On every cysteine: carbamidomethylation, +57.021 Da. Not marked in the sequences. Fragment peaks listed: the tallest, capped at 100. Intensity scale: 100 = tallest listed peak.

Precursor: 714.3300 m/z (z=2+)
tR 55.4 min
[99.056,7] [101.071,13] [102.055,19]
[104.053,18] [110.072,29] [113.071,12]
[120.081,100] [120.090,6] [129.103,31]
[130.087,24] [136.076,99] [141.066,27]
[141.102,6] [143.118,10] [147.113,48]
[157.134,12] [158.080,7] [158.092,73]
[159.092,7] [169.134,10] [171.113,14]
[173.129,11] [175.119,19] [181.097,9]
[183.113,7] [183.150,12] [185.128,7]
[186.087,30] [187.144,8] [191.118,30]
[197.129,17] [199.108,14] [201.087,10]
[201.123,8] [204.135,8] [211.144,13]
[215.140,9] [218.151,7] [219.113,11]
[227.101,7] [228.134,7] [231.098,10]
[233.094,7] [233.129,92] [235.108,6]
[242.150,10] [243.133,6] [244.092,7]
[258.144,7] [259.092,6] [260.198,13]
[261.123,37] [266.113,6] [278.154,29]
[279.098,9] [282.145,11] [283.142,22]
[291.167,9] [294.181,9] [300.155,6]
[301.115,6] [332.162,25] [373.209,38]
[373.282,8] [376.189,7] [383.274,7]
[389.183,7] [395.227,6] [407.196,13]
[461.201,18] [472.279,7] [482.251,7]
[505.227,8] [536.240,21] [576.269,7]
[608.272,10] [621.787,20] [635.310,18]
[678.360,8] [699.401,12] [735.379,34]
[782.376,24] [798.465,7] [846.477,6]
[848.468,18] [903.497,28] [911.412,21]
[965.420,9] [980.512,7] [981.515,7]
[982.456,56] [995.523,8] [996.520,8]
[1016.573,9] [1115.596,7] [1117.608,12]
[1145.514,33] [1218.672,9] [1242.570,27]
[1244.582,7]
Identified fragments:
* 147.113 = y1
* 278.154 = y2
* 407.196 = y3
* 536.240 = y4
* 635.310 = y5
* 782.376 = y6
* 911.412 = y7
* 982.456 = y8
* 1145.514 = y9
* 1242.570 = y10
* 621.787 = y10²⁺
* 186.087 = b2
* 283.142 = b3
* 129.103 = y1-H2O
* 130.087 = y1-NH3
* 389.183 = y3-H2O
* 965.420 = y8-NH3
* 266.113 = b3-NH3
* 158.092 = a2
* 201.087 = internal AE
* 231.098 = internal EE-CO
* 233.129 = internal PY-CO
* 235.108 = internal YA
* 259.092 = internal EE
* 261.123 = internal PY
* 332.162 = internal APY
* 376.189 = internal EFV
* 461.201 = internal PYAE
* 505.227 = internal EFVE
* 608.272 = internal PYAEF
* 102.055 = Imm-E
* 104.053 = Imm-M
* 120.081 = Imm-F
* 136.076 = Imm-Y
Peptide: NAPYAEFVEEMK
How sure: 0.99
Calculated monoisotopic mass: 1426.6439 Da
Mass error: +1.1 ppm
Share of listed intensity explained: 57%
Bonds covered: 10 of 11
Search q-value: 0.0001
Residues whose order the peaks leave open: N1-A2

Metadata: The proteins had been digested by trypsin. MS/MS fragmentation: HCD.